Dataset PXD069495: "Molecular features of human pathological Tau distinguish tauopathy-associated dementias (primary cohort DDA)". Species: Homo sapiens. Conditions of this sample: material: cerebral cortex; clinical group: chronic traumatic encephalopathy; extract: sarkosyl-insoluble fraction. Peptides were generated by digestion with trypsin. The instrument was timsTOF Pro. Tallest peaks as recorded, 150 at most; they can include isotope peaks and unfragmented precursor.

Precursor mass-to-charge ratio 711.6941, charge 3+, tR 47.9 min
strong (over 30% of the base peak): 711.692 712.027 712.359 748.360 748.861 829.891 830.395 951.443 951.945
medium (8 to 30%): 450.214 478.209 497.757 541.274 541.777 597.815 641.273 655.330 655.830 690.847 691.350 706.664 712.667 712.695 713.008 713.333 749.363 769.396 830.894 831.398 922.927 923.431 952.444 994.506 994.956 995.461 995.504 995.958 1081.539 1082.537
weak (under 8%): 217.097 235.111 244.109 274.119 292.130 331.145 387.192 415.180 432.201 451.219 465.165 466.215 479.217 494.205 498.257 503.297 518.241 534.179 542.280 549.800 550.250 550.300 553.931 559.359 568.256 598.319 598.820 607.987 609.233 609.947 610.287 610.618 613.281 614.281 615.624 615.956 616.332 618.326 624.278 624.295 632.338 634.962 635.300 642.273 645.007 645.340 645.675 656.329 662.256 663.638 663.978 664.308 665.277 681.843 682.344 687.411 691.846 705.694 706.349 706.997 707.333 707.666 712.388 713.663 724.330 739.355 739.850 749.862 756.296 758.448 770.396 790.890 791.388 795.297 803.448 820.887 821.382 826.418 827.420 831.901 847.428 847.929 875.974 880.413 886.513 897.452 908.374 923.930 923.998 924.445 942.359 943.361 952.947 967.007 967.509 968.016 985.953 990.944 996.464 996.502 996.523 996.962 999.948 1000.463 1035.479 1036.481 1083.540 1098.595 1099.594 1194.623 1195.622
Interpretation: EAE[-18.0106]KLESEHPDQAQAILSR 30%; alternatively E[-18.0106]AEKLESEHPDQAQAILSR 10%; alternatively none of these 60%
Positional isomers that this scan does not fully resolve.
Measured neutral mass: 2132.060 Da
Peak assignments, taking the likeliest candidate: 559.359 (y5), 687.411 (y6), 758.448 (y7), 886.513 (y8), 1098.595 (y10), 549.800 (y10++), 618.326 (y11++), 790.890 (y14++), 847.428 (y15++), 607.987 (y16+++), 967.007 (y17++), 1035.479 (b9), 518.241 (b9++), 624.278 (b11++), 880.413 (b8-H2O), 705.694 (parent-H2O+++), 711.692 (parent+++), 550.300 (y10++ iso1), 712.027 (parent+++ iso1), 712.359 (parent+++ iso2), 712.695 (parent+++ iso3), 791.388 (y14++ iso1), 847.929 (y15++ iso1), 967.509 (y17++ iso1), 968.016 (y17++ iso2), 1036.481 (b9 iso1), 1099.594 (y10 iso1)